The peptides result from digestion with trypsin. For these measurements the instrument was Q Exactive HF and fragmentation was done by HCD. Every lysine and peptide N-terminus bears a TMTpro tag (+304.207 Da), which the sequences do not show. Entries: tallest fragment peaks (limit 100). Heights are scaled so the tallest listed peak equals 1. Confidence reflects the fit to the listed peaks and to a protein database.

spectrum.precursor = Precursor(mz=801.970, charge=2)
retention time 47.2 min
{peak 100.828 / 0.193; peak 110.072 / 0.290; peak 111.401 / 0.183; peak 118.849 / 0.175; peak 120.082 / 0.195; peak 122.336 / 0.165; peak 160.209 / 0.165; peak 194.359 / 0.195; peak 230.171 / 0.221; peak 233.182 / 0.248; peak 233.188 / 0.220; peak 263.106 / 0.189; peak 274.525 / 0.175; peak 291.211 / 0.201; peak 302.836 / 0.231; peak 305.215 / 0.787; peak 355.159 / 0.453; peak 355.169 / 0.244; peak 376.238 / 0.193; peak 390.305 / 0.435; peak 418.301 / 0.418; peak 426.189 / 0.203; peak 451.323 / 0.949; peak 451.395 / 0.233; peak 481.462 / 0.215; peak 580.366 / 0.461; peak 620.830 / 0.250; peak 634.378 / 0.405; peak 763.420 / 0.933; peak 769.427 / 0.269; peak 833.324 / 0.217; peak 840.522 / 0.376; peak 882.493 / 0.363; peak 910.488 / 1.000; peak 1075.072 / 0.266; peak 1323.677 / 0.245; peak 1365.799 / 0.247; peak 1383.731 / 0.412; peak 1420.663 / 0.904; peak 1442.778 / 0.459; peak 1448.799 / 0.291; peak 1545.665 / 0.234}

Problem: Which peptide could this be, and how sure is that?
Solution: ITDEFIEK
Estimated probability: 0.99
Competing matches: none close

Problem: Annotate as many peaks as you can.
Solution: immonium F (120.082); cleaved tag (305.215); a1 (390.305); b1 (418.301); y1 (451.323); y2 (580.366); b3 (634.378); b4 (763.420); y4 (840.522); a5 (882.493); b5 (910.488)

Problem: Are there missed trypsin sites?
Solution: It has none.

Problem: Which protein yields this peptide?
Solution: LIX1-like protein (Lix1l, Q8BQ89), residues 182 to 189.

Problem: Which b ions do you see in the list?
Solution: b1, b3, b4 and b5.